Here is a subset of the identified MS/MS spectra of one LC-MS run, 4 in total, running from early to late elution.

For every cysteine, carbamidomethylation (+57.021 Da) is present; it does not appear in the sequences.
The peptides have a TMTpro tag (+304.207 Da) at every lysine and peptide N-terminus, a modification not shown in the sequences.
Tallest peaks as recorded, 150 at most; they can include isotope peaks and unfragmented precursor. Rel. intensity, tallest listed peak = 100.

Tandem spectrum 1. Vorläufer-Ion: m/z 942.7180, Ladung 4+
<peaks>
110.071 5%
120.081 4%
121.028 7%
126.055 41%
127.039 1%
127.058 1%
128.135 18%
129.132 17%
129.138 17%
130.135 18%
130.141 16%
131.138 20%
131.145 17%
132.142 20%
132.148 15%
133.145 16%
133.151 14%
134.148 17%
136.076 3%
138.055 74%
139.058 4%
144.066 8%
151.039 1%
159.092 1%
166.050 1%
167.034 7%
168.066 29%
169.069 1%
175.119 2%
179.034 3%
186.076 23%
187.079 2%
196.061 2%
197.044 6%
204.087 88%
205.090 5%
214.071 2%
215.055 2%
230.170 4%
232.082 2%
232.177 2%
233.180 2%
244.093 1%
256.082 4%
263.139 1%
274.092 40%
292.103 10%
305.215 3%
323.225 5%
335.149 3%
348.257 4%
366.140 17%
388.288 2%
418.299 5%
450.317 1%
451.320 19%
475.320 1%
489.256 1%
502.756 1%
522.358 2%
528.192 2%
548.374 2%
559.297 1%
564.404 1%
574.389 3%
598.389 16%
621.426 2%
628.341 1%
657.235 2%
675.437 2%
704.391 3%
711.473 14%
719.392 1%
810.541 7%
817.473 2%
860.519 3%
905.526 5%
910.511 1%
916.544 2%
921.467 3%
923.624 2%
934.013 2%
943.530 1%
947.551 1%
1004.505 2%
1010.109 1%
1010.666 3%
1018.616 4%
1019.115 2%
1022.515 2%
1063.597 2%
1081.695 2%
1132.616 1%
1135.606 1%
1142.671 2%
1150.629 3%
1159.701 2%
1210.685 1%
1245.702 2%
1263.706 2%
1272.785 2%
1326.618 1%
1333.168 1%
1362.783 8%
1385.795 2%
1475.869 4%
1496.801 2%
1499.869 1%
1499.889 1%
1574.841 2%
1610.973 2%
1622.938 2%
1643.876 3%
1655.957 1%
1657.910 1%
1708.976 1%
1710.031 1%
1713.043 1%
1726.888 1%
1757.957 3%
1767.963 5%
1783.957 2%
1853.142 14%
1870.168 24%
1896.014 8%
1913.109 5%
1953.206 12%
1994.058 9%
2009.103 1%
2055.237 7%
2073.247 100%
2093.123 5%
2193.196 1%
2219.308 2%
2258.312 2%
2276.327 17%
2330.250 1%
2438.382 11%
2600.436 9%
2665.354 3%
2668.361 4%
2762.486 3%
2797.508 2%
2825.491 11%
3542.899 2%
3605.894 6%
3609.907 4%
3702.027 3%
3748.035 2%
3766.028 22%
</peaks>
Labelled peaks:
451.320  y(1)
598.389  y(2)
711.473  y(3)
810.541  y(4)
923.624  y(5)
1010.666  y(6)
1081.695  y(7)
418.299  b(1)
574.389  b(3)
675.437  b(4)
860.519  b(6)
1159.701  b(9)
1272.785  b(10)
1142.671  b(9)-NH3
138.055  oxonium HexNAc fragment
144.066  oxonium HexNAc fragment
168.066  oxonium HexNAc-2H2O
186.076  oxonium HexNAc-H2O
204.087  oxonium HexNAc
274.092  oxonium NeuAc-H2O
292.103  oxonium NeuAc
366.140  oxonium HexHexNAc
528.192  oxonium Hex2HexNAc
657.235  oxonium HexHexNAcNeuAc
1870.168  Y0
2073.247  Y1
2219.308  Y1+Fuc
2276.327  Y2
2438.382  Y3
2600.436  Y4
2762.486  Y5
120.081  imm F
305.215  whole tag
128.135  tag reporter
129.132  tag reporter
129.138  tag reporter
130.135  tag reporter
130.141  tag reporter
131.138  tag reporter
131.145  tag reporter
132.142  tag reporter
132.148  tag reporter
133.145  tag reporter
133.151  tag reporter
134.148  tag reporter
139.058  oxonium HexNAc fragment 13C
169.069  oxonium HexNAc-2H2O 13C
187.079  oxonium HexNAc-H2O 13C
205.090  oxonium HexNAc 13C
ID: LGVTN[+1897.6821]ASLVLFK (high)
Mods: an N-glycan of composition HexNAc4Hex4Fuc1NeuAc1 on N5; Measured neutral mass: 3766.843 Da; Order taken from the database: G2-V3

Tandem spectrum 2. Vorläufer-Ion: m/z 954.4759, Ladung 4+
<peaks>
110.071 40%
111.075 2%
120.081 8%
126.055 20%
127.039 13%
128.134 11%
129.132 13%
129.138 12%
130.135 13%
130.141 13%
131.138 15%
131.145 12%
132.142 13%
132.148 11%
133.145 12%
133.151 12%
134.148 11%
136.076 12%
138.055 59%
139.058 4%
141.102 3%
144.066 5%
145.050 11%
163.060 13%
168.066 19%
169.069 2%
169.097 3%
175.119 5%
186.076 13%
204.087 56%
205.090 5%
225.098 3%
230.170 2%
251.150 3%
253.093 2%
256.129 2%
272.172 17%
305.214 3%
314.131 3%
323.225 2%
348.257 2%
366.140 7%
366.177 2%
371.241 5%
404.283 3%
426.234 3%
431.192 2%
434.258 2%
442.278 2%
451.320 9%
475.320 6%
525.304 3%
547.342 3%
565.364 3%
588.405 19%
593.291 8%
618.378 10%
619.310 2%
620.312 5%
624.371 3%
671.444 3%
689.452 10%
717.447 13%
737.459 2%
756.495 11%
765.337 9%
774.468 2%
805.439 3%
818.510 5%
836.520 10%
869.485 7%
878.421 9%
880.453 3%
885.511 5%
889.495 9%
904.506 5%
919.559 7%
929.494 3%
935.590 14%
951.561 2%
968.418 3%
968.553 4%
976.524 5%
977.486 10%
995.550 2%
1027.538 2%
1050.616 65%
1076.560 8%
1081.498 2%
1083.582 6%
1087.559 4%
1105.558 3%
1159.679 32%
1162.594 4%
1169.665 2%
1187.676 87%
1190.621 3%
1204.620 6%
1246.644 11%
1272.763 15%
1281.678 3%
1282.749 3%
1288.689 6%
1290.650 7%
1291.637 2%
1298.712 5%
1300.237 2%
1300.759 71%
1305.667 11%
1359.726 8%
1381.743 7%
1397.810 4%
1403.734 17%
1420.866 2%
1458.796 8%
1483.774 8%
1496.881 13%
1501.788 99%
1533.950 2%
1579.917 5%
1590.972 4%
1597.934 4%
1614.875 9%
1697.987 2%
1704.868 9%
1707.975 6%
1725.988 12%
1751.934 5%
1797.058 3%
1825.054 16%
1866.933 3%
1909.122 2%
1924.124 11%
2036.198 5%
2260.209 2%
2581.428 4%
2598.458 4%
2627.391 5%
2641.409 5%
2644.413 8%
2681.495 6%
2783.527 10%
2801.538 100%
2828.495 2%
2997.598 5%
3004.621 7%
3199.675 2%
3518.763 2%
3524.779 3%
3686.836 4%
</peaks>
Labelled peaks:
175.119  y(1)
1298.712  y(12)
475.320  b(2)
588.405  b(3)
689.452  b(4)
836.520  b(5)
935.590  b(6)
1050.616  b(7)
1187.676  b(8)
1300.759  b(9)
1397.810  b(10)
1496.881  b(11)
1597.934  b(12)
1725.988  b(13)
1825.054  b(14)
1924.124  b(15)
1281.678  y(12)-NH3
671.444  b(4)-H2O
818.510  b(5)-H2O
1282.749  b(9)-H2O
1579.917  b(12)-H2O
1707.975  b(13)-H2O
1159.679  a(8)
1272.763  a(9)
1697.987  a(13)
1797.058  a(14)
138.055  oxonium HexNAc fragment
144.066  oxonium HexNAc fragment
168.066  oxonium HexNAc-2H2O
186.076  oxonium HexNAc-H2O
204.087  oxonium HexNAc
366.140  oxonium HexHexNAc
2598.458  Y0
2801.538  Y1
3004.621  Y2
225.098  int DH-CO
251.150  int HL
253.093  int DH
366.177  int DHL
426.234  int PVTQ
525.304  int PVTQV
624.371  int PVTQVV
110.071  imm H
120.081  imm F
305.214  whole tag
128.134  tag reporter
129.132  tag reporter
129.138  tag reporter
130.135  tag reporter
130.141  tag reporter
131.138  tag reporter
131.145  tag reporter
132.142  tag reporter
132.148  tag reporter
133.145  tag reporter
133.151  tag reporter
134.148  tag reporter
111.075  imm H 13C
139.058  oxonium HexNAc fragment 13C
169.069  oxonium HexNAc-2H2O 13C
205.090  oxonium HexNAc 13C
ID: GLLTFVDHLPVTQVVIGDTN[+1216.4229]R (high)
Mods: an N-glycan of composition HexNAc2Hex5 on N20; From protein: Contactin-associated protein 1 (Cntnap1, P97846); Organism: Rattus norvegicus; Measured neutral mass: 3813.874 Da; Order taken from the database: G1-L2, I16-N20

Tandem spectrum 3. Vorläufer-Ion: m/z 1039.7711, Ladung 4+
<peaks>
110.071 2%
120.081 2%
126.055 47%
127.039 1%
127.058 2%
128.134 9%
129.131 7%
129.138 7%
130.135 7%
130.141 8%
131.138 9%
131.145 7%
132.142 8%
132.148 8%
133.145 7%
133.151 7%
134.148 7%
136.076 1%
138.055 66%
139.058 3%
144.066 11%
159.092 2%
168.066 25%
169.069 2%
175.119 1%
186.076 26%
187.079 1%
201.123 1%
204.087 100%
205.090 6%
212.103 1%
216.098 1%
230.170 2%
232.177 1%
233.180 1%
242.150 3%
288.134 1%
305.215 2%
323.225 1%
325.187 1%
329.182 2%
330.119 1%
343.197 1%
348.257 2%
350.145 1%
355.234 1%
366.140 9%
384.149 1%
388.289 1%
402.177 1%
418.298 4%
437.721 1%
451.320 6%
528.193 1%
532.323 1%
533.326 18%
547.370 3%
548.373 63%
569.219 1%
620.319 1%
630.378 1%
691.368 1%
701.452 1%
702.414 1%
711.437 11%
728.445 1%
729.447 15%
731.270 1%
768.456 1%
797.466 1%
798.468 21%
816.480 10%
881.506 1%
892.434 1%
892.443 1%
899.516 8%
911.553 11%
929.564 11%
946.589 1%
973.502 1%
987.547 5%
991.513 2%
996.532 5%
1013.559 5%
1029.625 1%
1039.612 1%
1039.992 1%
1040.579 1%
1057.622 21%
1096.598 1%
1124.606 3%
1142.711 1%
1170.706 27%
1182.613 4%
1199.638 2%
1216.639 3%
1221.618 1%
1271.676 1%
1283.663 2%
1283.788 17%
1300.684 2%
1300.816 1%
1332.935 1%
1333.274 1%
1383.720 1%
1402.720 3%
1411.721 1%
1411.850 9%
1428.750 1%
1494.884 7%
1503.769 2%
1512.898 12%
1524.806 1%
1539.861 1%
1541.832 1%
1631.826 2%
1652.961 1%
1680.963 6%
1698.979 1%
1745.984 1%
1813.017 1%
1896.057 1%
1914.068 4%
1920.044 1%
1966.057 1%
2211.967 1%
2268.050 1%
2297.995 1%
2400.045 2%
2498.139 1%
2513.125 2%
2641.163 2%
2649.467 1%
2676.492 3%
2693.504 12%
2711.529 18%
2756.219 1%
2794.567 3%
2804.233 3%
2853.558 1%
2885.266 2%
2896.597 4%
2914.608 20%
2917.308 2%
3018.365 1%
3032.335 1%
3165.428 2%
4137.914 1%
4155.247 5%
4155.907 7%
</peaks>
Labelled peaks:
451.320  y(1)
548.373  y(2)
711.437  y(3)
798.468  y(4)
899.516  y(5)
1013.559  y(6)
1199.638  y(7)
1300.684  y(8)
1428.750  y(9)
1541.832  y(10)
1896.057  y(13)
418.298  b(1)
533.326  b(2)
630.378  b(3)
729.447  b(4)
816.480  b(5)
929.564  b(6)
1057.622  b(7)
1170.706  b(8)
1283.788  b(9)
1411.850  b(10)
1512.898  b(11)
1914.068  b(14)
996.532  y(6)-NH3
1182.613  y(7)-NH3
1283.663  y(8)-NH3
1411.721  y(9)-NH3
911.553  b(6)-H2O
1494.884  b(11)-H2O
1680.963  b(12)-H2O
701.452  a(4)
1029.625  a(7)
1142.711  a(8)
138.055  oxonium HexNAc fragment
144.066  oxonium HexNAc fragment
168.066  oxonium HexNAc-2H2O
186.076  oxonium HexNAc-H2O
204.087  oxonium HexNAc
366.140  oxonium HexHexNAc
528.193  oxonium Hex2HexNAc
2711.529  Y0
2914.608  Y1
201.123  int SL
216.098  int NT
242.150  int LQ
288.134  int TW
325.187  int LQT-H2O
329.182  int SLQ
343.197  int LQT
355.234  int LQI
402.177  int TWN
136.076  imm Y
159.092  imm W
305.215  whole tag
128.134  tag reporter
129.131  tag reporter
129.138  tag reporter
130.135  tag reporter
130.141  tag reporter
131.138  tag reporter
131.145  tag reporter
132.142  tag reporter
132.148  tag reporter
133.145  tag reporter
133.151  tag reporter
134.148  tag reporter
139.058  oxonium HexNAc fragment 13C
169.069  oxonium HexNAc-2H2O 13C
187.079  oxonium HexNAc-H2O 13C
205.090  oxonium HexNAc 13C
ID: LDPVSLQILQTWNTSYPK carrying about 1445 Da of N-glycan of unsettled composition (high)
Measured neutral mass: 4155.055 Da

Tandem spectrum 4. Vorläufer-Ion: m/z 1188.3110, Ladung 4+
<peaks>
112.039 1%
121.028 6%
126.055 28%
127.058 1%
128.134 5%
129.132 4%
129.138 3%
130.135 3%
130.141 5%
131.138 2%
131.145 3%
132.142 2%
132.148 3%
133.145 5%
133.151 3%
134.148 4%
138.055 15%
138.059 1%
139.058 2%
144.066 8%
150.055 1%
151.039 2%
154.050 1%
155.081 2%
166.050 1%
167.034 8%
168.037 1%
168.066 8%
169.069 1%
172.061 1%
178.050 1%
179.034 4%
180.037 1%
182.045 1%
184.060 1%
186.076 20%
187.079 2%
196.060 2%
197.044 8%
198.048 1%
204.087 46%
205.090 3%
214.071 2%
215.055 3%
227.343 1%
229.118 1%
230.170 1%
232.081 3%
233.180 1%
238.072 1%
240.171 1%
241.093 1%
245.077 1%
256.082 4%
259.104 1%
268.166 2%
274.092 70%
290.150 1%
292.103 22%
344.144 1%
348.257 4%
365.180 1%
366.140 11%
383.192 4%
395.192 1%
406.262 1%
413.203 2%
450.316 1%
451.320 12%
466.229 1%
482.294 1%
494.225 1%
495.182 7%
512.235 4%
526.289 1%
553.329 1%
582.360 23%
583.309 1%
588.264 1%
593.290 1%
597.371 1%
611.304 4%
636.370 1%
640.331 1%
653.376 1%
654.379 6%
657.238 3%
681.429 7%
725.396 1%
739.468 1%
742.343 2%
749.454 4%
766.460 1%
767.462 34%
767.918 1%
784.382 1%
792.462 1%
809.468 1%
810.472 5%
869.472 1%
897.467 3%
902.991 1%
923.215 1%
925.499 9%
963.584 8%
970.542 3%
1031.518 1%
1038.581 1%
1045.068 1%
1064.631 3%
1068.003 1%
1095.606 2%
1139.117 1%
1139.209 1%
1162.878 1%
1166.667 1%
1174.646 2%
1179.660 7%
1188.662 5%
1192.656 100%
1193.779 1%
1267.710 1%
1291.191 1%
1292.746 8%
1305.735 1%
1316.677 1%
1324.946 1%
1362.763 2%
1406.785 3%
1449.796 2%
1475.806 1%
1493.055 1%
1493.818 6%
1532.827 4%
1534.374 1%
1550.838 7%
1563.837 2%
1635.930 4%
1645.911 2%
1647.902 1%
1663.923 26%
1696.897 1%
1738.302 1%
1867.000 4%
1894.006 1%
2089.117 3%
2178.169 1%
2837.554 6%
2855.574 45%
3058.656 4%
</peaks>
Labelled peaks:
451.320  y(1)
582.360  y(2)
681.429  y(3)
810.472  y(4)
925.499  y(5)
1038.581  y(6)
1095.606  y(7)
1192.656  y(8)
1362.763  y(10)
1449.796  y(11)
1563.837  y(12)
2089.117  y(17)
406.262  b(1)
553.329  b(2)
654.379  b(3)
767.462  b(4)
963.584  b(6)
1064.631  b(7)
1179.660  b(8)
1292.746  b(9)
1406.785  b(10)
1493.818  b(11)
1550.838  b(12)
1663.923  b(13)
792.462  y(4)-H2O
1174.646  y(8)-H2O
749.454  b(4)-H2O
1475.806  b(11)-H2O
1532.827  b(12)-H2O
1645.911  b(13)-H2O
739.468  a(4)
1635.930  a(13)
138.055  oxonium HexNAc fragment
144.066  oxonium HexNAc fragment
168.066  oxonium HexNAc-2H2O
186.076  oxonium HexNAc-H2O
204.087  oxonium HexNAc
274.092  oxonium NeuAc-H2O
292.103  oxonium NeuAc
366.140  oxonium HexHexNAc
657.238  oxonium HexHexNAcNeuAc
2855.574  Y0
3058.656  Y1
155.081  int PG
229.118  int DI
241.093  int NSG-H2O
245.077  int DE
259.104  int NSG
268.166  int GIP
344.144  int DEV
383.192  int PGID
413.203  int PVTD
512.235  int PGIDE
526.289  int PVTDI
611.304  int PGIDEV
640.331  int PVTDIN
128.134  tag reporter
129.132  tag reporter
129.138  tag reporter
130.135  tag reporter
130.141  tag reporter
131.138  tag reporter
131.145  tag reporter
132.142  tag reporter
132.148  tag reporter
133.145  tag reporter
133.151  tag reporter
134.148  tag reporter
139.058  oxonium HexNAc fragment 13C
169.069  oxonium HexNAc-2H2O 13C
187.079  oxonium HexNAc-H2O 13C
205.090  oxonium HexNAc 13C
ID: TFTIPVTDINSGIPGIDEVMK with O-linked sugar of composition HexNAc2Hex2NeuAc4 (+1894.646 Da) (unlocalised) (high)
Measured neutral mass: 4749.215 Da

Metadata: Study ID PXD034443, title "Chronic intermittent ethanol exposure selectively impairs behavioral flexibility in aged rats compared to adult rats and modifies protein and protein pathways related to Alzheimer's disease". organism=Rattus norvegicus. Experimental condition: material: hippocampus; time: aged (70 weeks old at start); tmt mix: ethanol gavage and water gavage rats; fraction: 15. Enzymatic digestion was performed using trypsin. Tandem mass spectra were obtained on Q Exactive HF.